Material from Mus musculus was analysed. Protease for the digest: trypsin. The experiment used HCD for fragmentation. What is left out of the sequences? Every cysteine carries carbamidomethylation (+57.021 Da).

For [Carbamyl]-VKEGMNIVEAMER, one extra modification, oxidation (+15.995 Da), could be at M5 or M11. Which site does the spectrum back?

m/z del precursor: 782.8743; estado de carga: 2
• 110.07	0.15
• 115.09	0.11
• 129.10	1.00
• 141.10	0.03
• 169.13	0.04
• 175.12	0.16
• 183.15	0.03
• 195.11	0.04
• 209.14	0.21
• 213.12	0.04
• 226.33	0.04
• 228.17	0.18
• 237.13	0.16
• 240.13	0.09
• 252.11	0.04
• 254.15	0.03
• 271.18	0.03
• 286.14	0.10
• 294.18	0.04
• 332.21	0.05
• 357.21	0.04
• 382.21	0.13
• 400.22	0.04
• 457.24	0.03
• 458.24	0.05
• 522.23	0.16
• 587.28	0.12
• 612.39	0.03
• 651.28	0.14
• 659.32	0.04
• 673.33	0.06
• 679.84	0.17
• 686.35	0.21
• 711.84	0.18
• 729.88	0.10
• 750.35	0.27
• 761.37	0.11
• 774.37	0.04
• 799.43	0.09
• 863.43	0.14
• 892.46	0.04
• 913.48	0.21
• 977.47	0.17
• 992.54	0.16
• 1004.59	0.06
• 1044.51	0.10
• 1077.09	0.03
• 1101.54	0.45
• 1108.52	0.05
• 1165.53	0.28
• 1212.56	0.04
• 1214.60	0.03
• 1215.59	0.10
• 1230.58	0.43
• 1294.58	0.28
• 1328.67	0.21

Answer: M11 ([Carbamyl]-VKEGMNIVEAM[Oxidation]ER). Evidence: y4 at 522.23, y6 at 750.35 and y8 at 977.47. Fits M11. Does not fit M5.

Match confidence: 90%
Interpreted peaks:
175.12	y1
522.23	y4
651.28	y5
750.35	y6
863.43	y7
977.47	y8
1108.52	y9
1165.53	y10
1294.58	y11
711.84	y12^2
271.18	b2
400.22	b3
457.24	b4
458.24	y4-CH4SO
587.28	y5-CH4SO
686.35	y6-CH4SO
799.43	y7-CH4SO
913.48	y8-CH4SO
1044.51	y9-CH4SO
1101.54	y10-CH4SO
1230.58	y11-CH4SO
679.84	y12-CH4SO^2
254.15	b2-NH3
382.21	b3-H2O
115.09	a1
774.37	prec-NH3^2